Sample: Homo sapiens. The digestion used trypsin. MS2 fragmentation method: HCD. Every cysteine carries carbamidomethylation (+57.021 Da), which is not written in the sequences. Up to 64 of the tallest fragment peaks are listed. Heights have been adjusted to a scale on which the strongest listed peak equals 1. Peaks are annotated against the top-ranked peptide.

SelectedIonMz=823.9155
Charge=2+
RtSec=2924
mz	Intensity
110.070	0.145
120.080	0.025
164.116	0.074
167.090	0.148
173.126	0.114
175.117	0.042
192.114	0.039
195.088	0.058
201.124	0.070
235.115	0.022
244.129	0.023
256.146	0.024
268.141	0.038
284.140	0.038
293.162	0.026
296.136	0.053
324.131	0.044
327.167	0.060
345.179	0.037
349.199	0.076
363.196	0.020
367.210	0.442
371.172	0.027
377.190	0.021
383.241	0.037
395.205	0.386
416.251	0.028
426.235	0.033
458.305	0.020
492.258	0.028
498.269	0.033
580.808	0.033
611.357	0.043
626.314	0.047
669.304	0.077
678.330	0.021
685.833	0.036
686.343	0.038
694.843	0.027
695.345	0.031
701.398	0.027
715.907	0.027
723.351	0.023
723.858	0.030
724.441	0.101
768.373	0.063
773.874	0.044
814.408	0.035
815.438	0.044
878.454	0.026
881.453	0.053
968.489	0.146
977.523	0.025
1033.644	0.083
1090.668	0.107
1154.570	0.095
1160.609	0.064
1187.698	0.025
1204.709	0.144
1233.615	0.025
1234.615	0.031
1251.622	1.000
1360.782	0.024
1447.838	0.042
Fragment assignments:
y1 175.117
y3 363.196
y11++ 695.345
y12++ 723.858
b2 201.124
b4 395.205
b5 492.258
b6 678.330
b8 878.454
b9 977.523
y10-H2O 1234.615
y11-H2O++ 686.343
b4-H2O 377.190
a2 173.126
a4 367.210
int TGH 296.136
int PWS 371.172
immonium H 110.070
immonium F 120.080
Leading candidate: VTGHPWSLVFCTSR
Confidence in the match: good
Other candidates: none close
Molecular formula: C74H111N21O20S
Calculated mass: 1645.8035 Da
Precursor mass error: +7.9 ppm
Bond coverage: 9 of 13
Taxon: Homo sapiens
Measured neutral mass: 1645.816 Da